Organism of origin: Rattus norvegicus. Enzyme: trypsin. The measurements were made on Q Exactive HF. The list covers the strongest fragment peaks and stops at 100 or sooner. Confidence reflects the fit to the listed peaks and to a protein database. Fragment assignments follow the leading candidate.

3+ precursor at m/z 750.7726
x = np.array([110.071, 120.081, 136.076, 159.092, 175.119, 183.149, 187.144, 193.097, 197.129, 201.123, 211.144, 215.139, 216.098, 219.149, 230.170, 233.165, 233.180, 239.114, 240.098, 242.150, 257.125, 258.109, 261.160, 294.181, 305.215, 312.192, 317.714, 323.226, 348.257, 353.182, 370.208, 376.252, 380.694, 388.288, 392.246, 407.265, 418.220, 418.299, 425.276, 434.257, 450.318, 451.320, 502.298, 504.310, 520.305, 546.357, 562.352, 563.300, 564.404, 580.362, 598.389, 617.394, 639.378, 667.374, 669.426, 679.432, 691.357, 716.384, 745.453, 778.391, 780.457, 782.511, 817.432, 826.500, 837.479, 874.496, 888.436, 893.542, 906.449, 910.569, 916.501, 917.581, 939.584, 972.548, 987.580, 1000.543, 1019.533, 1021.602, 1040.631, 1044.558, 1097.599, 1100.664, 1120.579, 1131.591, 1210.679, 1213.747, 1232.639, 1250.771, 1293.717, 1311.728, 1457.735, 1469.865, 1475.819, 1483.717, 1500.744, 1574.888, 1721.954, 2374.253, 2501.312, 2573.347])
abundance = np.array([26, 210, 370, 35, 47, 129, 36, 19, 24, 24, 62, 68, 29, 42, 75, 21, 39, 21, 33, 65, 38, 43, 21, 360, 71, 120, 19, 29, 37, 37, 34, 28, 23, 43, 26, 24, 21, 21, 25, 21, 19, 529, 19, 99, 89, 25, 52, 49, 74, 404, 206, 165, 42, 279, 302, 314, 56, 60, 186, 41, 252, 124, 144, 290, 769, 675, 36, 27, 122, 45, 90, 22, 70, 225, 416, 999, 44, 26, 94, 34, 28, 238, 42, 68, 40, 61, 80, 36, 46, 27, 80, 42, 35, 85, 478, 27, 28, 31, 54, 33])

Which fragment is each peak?
1000.54: b6 | 837.48: b5 | 451.32: y1 | 580.36: y2 | 136.08: immonium Y | 294.18: internal PIT-H2O | 679.43: y3 | 826.50: y4 | 667.37: b3 | 780.46: b4 | 972.55: a6 | 120.08: immonium F | 183.15: internal PI-CO | 312.19: internal PIT | 1040.63: y6 | 520.31: b2 | 305.22: intact tag | 939.58: y5 | 215.14: internal IT | 211.14: internal PI | 562.35: y2-H2O | 1293.72: b9-H2O | 639.38: a3 | 1210.68: b8 | 187.14: internal IT-CO | 1250.77: y8 | 1097.60: b7 | 1311.73: b9 | 392.25: b1 | 425.28: internal PITL | 197.13: internal IT-H2O | 261.16: internal FI | 233.17: internal FI-CO | 502.30: b2-H2O

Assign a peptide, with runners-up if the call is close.
(tmtpro)-SQFIGYPITLFVEK(tmtpro)
Est. probability: 99%

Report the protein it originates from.
Heat shock protein HSP 90-alpha (Hsp90aa1, P82995), residues 211 to 224 (shared; other genes: 2).

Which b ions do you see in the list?
b1, b2, b3, b4, b5, b6, b7, b8 and b9.

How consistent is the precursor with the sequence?
The m/z calculates to 750.7725, so the error is +0.1 ppm.